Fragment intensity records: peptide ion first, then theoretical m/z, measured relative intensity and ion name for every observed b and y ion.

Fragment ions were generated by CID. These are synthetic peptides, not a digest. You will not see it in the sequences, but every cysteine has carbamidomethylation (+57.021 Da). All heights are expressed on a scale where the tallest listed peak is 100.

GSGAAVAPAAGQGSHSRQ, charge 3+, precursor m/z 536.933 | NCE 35
[273.119,8.0] = b(4)
[344.156,13.0] = b(5)
[390.210,1.0] = y(3)
[428.705,1.0] = y(8)++
[443.225,17.0] = b(6)
[464.223,2.0] = y(9)++
[514.262,7.0] = b(7)
[527.268,3.0] = y(4)
[548.268,57.0] = y(11)++
[583.787,76.0] = y(12)++
[614.300,1.0] = y(5)
[633.321,76.0] = y(13)++
[668.839,100.0] = y(14)++
[671.322,2.0] = y(6)
[682.352,1.0] = b(9)
[704.358,9.0] = y(15)++
[732.869,18.0] = y(16)++

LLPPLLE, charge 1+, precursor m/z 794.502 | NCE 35
[421.281,2.0] = b(4)
[471.281,1.0] = y(4)
[534.365,2.0] = b(5)
[568.334,100.0] = y(5)
[647.449,13.0] = b(6)

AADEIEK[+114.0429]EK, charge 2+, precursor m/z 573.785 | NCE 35
[258.108,30.0] = b(3)
[276.155,6.0] = y(2)
[324.172,4.0] = y(4)++
[380.714,4.0] = y(5)++
[387.151,23.0] = b(4)
[436.211,7.0] = b(7)++
[445.235,10.0] = y(6)++
[500.235,38.0] = b(5)
[502.748,82.0] = y(7)++
[518.293,38.0] = y(3)
[538.267,24.0] = y(8)++
[629.278,33.0] = b(6)
[647.336,100.0] = y(4)
[760.420,55.0] = y(5)
[871.416,17.0] = b(7)
[889.463,23.0] = y(6)
[1000.458,35.0] = b(8)
[1004.490,34.0] = y(7)

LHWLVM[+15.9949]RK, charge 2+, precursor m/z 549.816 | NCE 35
[251.150,65.4] = b(2)
[303.214,1.9] = y(2)
[424.744,5.8] = y(6)++
[437.230,34.6] = b(3)
[450.249,11.5] = y(3)
[476.763,11.5] = b(7)++
[493.274,32.7] = y(7)++
[649.382,5.8] = b(5)
[662.402,26.9] = y(5)
[796.417,3.8] = b(6)
[848.481,100.0] = y(6)
[952.519,3.8] = b(7)